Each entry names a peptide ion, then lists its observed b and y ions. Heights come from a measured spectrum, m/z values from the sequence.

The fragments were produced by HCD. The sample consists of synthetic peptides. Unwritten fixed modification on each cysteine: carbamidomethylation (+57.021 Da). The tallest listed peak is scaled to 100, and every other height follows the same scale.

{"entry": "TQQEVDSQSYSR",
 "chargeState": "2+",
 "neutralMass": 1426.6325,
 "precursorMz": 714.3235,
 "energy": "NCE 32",
 "moz": [1198.533,842.364,1070.475,230.114,941.432,727.337,512.246,358.172,640.305,487.215,262.151,425.214,175.119,586.283,599.770],
 "rel_int": [100,95,82,79,73,71,26,17,13,13,12,9,8,5,2],
 "label": ["y10","y7","y9","b2","y8","y6","y4","b3","y5","b4","y2","y3","y1","b5","y10++"]}

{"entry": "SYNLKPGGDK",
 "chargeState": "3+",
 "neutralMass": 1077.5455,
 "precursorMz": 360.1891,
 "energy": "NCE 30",
 "moz": [473.235,147.113,601.330,376.183,414.732,251.103,237.121,319.161,714.414,262.140,301.169,365.146,828.457,357.711,496.264],
 "rel_int": [100,46,26,21,13,10,9,7,7,7,4,2,1,1,1],
 "label": ["y5","y1","y6","y4","y8++","b2","y5++","y3","y7","y2","y6++","b3","y8","y7++","y9++"]}

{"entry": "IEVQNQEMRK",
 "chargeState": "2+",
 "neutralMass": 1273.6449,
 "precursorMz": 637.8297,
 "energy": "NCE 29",
 "moz": [516.766,243.134,805.398,933.457,1032.526,581.288,691.356,467.232,1161.568,434.254,342.202,563.297,303.214,147.113],
 "rel_int": [100,81,49,49,48,39,17,17,13,7,6,5,5,5],
 "label": ["y8++","b2","y6","y7","y8","y9++","y5","y7++","y9","y3","b3","y4","y2","y1"]}